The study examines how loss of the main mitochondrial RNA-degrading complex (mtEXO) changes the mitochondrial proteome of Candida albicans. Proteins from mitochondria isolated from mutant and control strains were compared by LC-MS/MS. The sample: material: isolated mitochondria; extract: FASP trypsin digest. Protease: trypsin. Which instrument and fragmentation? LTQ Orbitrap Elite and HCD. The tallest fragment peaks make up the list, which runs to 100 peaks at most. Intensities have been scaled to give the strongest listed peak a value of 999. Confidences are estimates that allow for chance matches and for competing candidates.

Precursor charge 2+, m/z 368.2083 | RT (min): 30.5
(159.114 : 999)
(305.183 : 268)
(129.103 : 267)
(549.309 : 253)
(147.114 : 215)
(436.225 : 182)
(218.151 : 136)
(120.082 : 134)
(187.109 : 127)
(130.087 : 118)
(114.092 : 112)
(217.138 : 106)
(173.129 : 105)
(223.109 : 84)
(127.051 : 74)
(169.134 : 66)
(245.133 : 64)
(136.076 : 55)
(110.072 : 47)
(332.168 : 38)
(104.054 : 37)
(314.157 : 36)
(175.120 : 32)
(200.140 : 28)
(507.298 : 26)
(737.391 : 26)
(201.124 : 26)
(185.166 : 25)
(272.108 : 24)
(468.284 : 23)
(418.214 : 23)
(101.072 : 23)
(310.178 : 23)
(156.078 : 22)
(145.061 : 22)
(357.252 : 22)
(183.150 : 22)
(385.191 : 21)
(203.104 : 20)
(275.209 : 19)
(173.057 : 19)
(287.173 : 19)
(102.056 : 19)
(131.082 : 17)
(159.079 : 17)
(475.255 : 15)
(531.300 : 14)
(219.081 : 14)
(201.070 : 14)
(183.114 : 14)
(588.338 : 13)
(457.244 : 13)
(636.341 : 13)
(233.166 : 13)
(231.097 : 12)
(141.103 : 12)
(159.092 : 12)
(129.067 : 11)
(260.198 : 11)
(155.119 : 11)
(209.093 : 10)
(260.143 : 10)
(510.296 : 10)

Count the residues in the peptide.
7 residues long.

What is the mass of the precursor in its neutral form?
M = (m/z − 1.00728) × 2 = 734.402 Da.

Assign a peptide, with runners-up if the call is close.
SVIMSAK
Probability correct: 99%
Close rivals: -

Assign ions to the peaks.
104.054 is imm(M) | 129.103 is y1-H2O | 130.087 is y1-NH3 | 131.082 is int(SA-CO) | 147.114 is y1 | 159.079 is int(SA) | 159.114 is a2 | 187.109 is b2 | 200.140 is y2-H2O | 201.070 is int(MS-H2O) | 201.124 is y2-NH3 | 217.138 is int(IM-CO) | 218.151 is y2 | 219.081 is int(MS) | 245.133 is int(IM) | 287.173 is y3-H2O | 305.183 is y3 | 314.157 is int(IMS-H2O) | 332.168 is int(IMS) | 418.214 is y4-H2O | 436.225 is y4 | 531.300 is y5-H2O | 549.309 is y5